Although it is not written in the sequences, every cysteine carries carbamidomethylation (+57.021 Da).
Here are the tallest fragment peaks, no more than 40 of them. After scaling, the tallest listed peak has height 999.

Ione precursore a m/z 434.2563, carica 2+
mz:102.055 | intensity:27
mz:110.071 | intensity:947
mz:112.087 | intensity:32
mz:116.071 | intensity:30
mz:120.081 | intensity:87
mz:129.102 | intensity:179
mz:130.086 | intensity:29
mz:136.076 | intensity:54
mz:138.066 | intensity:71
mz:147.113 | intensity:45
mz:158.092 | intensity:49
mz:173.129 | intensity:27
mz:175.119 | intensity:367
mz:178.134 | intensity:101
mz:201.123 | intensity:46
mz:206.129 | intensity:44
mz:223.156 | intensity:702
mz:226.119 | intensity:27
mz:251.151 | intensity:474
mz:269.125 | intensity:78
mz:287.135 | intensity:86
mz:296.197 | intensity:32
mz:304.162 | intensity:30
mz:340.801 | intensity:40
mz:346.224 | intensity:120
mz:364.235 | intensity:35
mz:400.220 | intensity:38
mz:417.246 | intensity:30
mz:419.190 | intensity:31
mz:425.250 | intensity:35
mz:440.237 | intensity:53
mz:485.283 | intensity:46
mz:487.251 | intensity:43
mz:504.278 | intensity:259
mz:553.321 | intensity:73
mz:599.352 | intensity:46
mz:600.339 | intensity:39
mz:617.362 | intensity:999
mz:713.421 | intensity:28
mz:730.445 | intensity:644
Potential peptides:
1. HLISIER [99%]
PTMs: none | Chemical formula: C38H66N12O11 | Mass error: +0.7 ppm | Explained intensity: 83% | Cleavages seen: 6 of 6 | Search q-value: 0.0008
Explained peaks: 175.119 y1; 304.162 y2; 417.246 y3; 504.278 y4; 617.362 y5; 730.445 y6; 251.151 b2; 364.235 b3; 158.092 y1-NH3; 287.135 y2-NH3; 400.220 y3-NH3; 487.251 y4-NH3; 599.352 y5-H2O; 600.339 y5-NH3; 713.421 y6-NH3; 346.224 b3-H2O; 223.156 a2; 425.250 p-H2O++; 173.129 int IS-CO; 201.123 int IS; 102.055 immonium E; 110.071 immonium H; 112.087 immonium R-NH3

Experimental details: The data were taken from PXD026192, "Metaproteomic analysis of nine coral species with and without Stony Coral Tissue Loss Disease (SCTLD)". Sample conditions: organism: Meandrina meandrites; material: coral nubbin (tissue with skeleton). Protein digestion was performed with trypsin. Source instrument: Orbitrap Fusion Lumos.